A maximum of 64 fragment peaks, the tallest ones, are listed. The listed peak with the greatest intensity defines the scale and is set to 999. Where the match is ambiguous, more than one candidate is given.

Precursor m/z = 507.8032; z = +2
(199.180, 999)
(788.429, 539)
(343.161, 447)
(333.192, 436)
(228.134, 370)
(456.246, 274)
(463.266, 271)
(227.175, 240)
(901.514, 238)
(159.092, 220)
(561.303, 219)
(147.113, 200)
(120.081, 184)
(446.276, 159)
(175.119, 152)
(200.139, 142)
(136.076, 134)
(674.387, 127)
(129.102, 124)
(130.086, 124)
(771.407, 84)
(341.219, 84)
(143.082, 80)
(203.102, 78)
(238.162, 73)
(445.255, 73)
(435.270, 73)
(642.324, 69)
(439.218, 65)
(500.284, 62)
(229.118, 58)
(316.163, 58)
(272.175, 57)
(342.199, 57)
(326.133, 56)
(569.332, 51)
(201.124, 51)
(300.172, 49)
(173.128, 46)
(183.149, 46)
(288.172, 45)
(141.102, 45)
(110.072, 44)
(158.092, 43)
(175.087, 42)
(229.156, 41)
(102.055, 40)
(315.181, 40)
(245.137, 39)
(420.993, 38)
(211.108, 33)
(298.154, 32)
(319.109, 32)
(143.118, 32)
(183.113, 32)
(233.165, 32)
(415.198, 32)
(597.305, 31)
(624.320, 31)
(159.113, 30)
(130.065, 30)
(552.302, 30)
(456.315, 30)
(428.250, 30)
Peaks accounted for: 147.113 = y1 +K, 333.192 = y2 +W, 446.276 = y3 +L, 561.303 = y4 +D, 674.387 = y5 +I, 788.429 = y6 +N, 901.514 = y7 +L, 227.175 = b2 +IL, 341.219 = b3 +N, 569.332 = b5 +ID, 129.102 = y1-H2O, 130.086 = y1-NH3, 315.181 = y2-H2O, 316.163 = y2-NH3, 771.407 = y6-NH3, 552.302 = b5-NH3, 199.180 = a2, 200.139 = LN-CO internal, 201.124 = ID-CO internal, 228.134 = LN internal, 229.118 = ID internal, 272.175 = LW-CO internal, 300.172 = LW internal, 342.199 = IDL internal, 343.161 = NID internal, 415.198 = DLW internal, 456.246 = LNID internal, 159.092 = imm. W
Ranking:
1) ILNIDLWK, probability 0.99
Elemental formula: C49H79N11O12 | Error: +0.9 ppm | Intensity explained: 71% | Bond coverage: 7 of 7 | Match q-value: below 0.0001 | Protein's organism: Drosophila melanogaster | Precursor neutral mass: 1013.592 Da

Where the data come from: Organism(s): Drosophila melanogaster. The enzyme used for digestion was trypsin. Spectra were recorded on Q Exactive using HCD fragmentation.